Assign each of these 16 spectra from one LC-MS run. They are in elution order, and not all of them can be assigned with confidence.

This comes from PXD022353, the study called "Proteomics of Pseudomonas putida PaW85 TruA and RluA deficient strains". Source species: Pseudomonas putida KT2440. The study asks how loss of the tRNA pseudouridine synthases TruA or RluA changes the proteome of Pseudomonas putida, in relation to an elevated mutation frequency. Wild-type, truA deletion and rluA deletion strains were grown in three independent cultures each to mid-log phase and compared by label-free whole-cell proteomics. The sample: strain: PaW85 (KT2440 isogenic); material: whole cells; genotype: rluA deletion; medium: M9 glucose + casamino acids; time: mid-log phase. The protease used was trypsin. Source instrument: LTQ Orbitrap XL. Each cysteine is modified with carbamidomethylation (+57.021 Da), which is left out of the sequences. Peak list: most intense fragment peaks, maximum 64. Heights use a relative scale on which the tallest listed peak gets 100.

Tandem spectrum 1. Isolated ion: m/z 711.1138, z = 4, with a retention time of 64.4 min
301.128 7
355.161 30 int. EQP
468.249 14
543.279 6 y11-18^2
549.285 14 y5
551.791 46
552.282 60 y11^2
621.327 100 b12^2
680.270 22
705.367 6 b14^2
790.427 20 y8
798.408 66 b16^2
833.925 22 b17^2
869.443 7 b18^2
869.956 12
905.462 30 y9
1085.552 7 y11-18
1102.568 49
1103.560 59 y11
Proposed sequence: AVKAEQSAKAEQPAADAAPTN[+0.9840]GALATTEK picked at isotope +1 (0.90)

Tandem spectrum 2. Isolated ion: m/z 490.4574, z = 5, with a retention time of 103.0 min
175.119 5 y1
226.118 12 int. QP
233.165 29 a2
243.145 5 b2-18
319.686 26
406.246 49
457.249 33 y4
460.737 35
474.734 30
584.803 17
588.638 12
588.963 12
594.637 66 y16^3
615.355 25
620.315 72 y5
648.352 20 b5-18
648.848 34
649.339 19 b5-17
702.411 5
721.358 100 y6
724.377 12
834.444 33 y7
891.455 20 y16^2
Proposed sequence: LFNKYPGIQRGDSHLTYGQPR picked at isotope +1 (0.50); LFNKYPAINRGDSHLTYGQPR picked at isotope +1 (0.40)
The evidence is split between these peptides.

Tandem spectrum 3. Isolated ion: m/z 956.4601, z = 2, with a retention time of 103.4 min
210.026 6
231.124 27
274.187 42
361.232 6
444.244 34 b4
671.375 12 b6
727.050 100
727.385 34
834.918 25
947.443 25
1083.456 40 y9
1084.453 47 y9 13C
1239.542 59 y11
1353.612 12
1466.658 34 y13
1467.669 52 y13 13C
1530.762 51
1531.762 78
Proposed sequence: TDKVNLGVGVYCNEEGR picked at isotope +2 (0.60)

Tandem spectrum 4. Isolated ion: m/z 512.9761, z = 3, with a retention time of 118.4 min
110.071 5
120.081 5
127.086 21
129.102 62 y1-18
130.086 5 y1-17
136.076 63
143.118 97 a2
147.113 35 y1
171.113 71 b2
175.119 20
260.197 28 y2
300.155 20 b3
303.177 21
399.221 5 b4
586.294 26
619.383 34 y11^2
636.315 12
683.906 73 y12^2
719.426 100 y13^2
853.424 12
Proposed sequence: VAEVRPQVN[+0.9840]GIILK (0.80); VAEVRPQ[+0.9840]VNGIILK (0.05)
The site of the modification is ambiguous.

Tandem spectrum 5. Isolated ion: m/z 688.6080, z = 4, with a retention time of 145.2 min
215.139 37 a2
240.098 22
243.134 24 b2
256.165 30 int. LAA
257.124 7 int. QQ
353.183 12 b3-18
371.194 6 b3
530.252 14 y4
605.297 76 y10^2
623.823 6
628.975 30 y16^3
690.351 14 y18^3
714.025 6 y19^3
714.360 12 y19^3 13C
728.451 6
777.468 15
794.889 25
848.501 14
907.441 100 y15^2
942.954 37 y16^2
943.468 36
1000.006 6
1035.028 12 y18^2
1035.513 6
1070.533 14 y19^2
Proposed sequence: IEQQLAALAPEHLQVLNESHMHSR (0.65); IEQQLAALAPQHLEVLNESHMHSR (0.25)
The evidence is split between these peptides.

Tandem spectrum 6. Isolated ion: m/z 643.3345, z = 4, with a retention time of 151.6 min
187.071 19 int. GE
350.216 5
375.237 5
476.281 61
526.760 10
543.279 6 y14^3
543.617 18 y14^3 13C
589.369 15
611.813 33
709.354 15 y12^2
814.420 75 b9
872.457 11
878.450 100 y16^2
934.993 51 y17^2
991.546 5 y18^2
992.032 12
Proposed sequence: AAGETSALLGAPIAHKDLFCTNGVR picked at isotope +1 (0.60)

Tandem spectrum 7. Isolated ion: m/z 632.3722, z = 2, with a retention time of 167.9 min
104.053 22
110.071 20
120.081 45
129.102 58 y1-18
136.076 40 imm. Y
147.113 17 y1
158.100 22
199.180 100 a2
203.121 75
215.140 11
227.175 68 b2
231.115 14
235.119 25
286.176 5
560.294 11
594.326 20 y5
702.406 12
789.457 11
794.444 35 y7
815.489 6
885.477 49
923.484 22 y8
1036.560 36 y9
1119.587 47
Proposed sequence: LLLESLGYQVK picked at isotope +1 (0.99)

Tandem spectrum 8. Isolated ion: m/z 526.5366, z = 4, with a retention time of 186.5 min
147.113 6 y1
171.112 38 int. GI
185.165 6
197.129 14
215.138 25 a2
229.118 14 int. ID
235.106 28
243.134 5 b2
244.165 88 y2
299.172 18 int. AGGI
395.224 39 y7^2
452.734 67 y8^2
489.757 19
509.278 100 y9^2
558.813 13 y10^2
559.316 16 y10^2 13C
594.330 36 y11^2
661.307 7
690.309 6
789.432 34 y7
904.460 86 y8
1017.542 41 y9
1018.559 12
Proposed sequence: ELIDFAGGIAVLN[+0.9840]TGHLHPK (0.90)

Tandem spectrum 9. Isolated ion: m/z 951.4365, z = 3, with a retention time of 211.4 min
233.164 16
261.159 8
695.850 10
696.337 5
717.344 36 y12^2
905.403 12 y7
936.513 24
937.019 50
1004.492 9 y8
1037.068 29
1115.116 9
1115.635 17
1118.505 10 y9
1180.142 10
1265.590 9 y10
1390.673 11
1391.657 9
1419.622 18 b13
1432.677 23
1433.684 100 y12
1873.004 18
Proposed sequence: QMLDHAAEFGYGVPAFNVNN[+0.9840]LEQMR (0.25); QMLDHAAEFGYGVPAFNVN[+0.9840]NLEQMR (0.20); QMLDHAAEFGYGVPAFNVNNLEQ[+0.9840]MR (0.15)
The site of the modification is ambiguous.

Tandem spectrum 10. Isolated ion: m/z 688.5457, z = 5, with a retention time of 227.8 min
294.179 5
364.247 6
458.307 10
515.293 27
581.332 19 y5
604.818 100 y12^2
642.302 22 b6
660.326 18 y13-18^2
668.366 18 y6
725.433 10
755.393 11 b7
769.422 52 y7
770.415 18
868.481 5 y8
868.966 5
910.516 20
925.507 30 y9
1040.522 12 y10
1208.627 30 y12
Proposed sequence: QVIGDEISDDYIKSFLQFEPADGVTSPSLHK picked at isotope +3 (0.85)

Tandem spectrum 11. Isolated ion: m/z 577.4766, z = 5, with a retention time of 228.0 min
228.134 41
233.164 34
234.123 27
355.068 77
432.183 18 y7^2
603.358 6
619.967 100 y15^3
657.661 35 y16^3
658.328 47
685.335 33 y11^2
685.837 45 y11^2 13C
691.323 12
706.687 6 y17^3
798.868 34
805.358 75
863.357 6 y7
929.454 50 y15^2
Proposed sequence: GDYDSINFINNFLHQIKHDGTYDR picked at isotope +1 (0.40); GDYDSLNFINNFLHQIKHDGTYDR picked at isotope +1 (0.15)
The I/L forms fit the peaks equally well.

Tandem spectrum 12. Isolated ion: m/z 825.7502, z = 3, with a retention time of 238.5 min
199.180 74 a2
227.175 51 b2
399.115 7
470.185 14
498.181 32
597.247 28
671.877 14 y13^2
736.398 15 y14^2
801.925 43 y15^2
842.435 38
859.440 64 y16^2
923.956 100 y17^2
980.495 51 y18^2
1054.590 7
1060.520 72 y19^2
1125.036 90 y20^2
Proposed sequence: ILECLEDMEAVFGGDRPALLAR (0.65); ILECLEDMEAVFGGERPAVLAR (0.25)
The evidence is split between these peptides.

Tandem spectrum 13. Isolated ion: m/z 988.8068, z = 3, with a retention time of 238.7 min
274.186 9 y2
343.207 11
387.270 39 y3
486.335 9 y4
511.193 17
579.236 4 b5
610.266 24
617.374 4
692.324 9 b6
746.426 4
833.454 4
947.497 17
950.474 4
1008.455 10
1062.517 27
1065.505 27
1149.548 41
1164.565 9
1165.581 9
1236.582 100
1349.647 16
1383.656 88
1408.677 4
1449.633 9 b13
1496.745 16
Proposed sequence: GYEQTLEEVTNNALFSSDNSEM[+15.9949]VLVR picked at isotope +3 (0.55)

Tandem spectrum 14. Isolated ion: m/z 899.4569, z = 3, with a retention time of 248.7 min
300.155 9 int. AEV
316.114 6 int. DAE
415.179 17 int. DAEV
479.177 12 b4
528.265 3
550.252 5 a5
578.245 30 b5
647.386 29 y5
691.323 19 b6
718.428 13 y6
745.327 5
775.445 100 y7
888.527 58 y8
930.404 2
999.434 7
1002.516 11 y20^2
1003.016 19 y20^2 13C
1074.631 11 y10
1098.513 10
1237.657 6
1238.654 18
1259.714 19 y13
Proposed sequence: YDAEVIPGVCSMLGGASVLGAPLVYR picked at isotope +2 (0.90)

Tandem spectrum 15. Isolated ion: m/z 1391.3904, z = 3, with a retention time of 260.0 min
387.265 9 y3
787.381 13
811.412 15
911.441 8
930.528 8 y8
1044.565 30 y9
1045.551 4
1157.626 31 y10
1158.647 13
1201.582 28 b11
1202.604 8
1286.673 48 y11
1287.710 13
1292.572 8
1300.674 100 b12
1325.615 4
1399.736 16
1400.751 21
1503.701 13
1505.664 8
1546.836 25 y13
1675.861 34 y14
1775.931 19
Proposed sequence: DVFKPGTEDVIVPAGTLVDEQWVEFIELNSIDEVIVR picked at isotope +1 (0.60)

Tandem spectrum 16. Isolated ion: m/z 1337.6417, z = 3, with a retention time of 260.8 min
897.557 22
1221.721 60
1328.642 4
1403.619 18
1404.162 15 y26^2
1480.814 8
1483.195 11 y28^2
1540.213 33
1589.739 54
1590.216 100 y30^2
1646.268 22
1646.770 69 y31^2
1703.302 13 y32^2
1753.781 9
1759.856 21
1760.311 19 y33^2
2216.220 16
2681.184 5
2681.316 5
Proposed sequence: VSAAYNLIVDSAAEYTADSAQAGLEAAYARDESDEFVK (0.40); VSAAYNLIVDSAAEYTADTALAGLEAAYARDESDEFVK picked at isotope +1 (0.15)
The evidence is split between these peptides.